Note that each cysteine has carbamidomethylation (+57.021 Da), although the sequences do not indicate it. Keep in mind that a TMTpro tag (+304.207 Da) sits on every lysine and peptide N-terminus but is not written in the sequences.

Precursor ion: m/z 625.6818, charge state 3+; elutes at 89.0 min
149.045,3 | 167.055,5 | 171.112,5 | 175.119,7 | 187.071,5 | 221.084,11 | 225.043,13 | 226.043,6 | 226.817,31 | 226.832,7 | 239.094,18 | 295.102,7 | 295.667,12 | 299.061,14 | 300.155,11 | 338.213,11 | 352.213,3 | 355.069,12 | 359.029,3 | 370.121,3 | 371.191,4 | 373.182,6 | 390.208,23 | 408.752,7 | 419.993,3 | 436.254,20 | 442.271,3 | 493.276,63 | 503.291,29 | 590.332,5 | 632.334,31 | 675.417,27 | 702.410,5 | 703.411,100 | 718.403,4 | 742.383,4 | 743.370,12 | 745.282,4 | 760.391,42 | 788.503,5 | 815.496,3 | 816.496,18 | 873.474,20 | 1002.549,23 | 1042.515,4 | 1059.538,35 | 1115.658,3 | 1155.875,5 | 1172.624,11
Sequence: MGPILGELQELSQR (secure)
Molecular formula: C75[13C]7H140N20[15N]2O25S; Calculated monoisotopic mass: 1874.0256 Da; Error: -1.1 ppm; Cleavages seen: 11 of 13; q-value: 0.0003; Observed mass: 1874.024 Da
Labelled peaks: 175.119: y1, 390.208: y3, 503.291: y4, 632.334: y5, 760.391: y6, 873.474: y7, 1059.538: y9, 1172.624: y10, 436.254: b1, 493.276: b2, 590.332: b3, 703.411: b4, 816.496: b5, 1002.549: b7, 373.182: y3-NH3, 742.383: y6-H2O, 743.370: y6-NH3, 1042.515: y9-NH3, 675.417: a4, 788.503: a5, 171.112: int. LG, 187.071: int. GE, 300.155: int. LGE, 371.191: int. ELQ

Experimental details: Proteins were proteolysed with trypsin. The instrument used was Orbitrap Fusion Lumos.